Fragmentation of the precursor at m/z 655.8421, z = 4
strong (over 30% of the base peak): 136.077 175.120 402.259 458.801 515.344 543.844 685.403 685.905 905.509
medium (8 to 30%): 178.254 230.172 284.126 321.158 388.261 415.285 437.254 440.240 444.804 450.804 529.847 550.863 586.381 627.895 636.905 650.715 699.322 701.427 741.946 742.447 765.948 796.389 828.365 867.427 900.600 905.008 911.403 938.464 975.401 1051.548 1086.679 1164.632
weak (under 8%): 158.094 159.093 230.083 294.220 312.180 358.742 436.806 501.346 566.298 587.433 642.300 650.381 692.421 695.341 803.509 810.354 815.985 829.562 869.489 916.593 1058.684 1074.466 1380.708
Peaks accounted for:
136.077 Y immonium
158.094 y1-17
159.093 W immonium
175.120 y1
230.172 intact tag
284.126 internal-PAD
294.220 b1(2+)
312.180 y2
358.742 b2(2+)
415.285 b3(2+)
440.240 y3
450.804 b4(2+)
543.844 b5(2+)
587.433 b1
627.895 b7(2+)
642.300 y5
685.403 b8(2+)
685.905 b8(2+) M+1
699.322 y6
741.946 b9(2+)
742.447 b9(2+) M+1
810.354 y7-18
828.365 y7
829.562 b3
900.600 b4
911.403 y8-64
975.401 y8
1058.684 a5
1074.466 y9-64
1086.679 b5
Peptide call: [TMT6plex]-K[TMT6plex]ELAWPADLYM[Oxidation]EGSDQHR, secure, 99%
Mods: a TMT 6/10/11-plex tag on the N-terminus, a TMT 6/10/11-plex tag on K1 and oxidation on M11 | Monoisotopic mass: 2619.3157 Da | Precursor error: +9.0 ppm | Matched intensity: 54% | Taxon: Desulfitobacterium hafniense
Probable second peptide in the scan: [TMT6plex]-K[TMT6plex]SEILAATEEVYR, charge 3, m/z 656.38; its peaks: y3 437.254, y4 566.298, y5 695.341, y6 796.389, b3 803.509, y7 867.427, b4 916.593, y8 938.464, y9 1051.548, y10 1164.632, y12 1380.708

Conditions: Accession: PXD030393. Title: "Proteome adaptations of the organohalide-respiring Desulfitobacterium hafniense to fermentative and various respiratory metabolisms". Biological source: Desulfitobacterium hafniense DCB-2. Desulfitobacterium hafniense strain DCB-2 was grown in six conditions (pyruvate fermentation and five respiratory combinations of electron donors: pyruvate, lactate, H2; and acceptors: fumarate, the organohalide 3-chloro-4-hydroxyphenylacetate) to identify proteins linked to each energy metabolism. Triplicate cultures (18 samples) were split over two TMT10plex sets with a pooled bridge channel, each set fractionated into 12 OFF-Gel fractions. Conditions of this sample: strain: DCB-2; material: cells; extract: OFF-Gel peptide fraction; fraction: 03. The enzyme used for digestion was trypsin. Spectra from Orbitrap Fusion Lumos, fragmentation method HCD.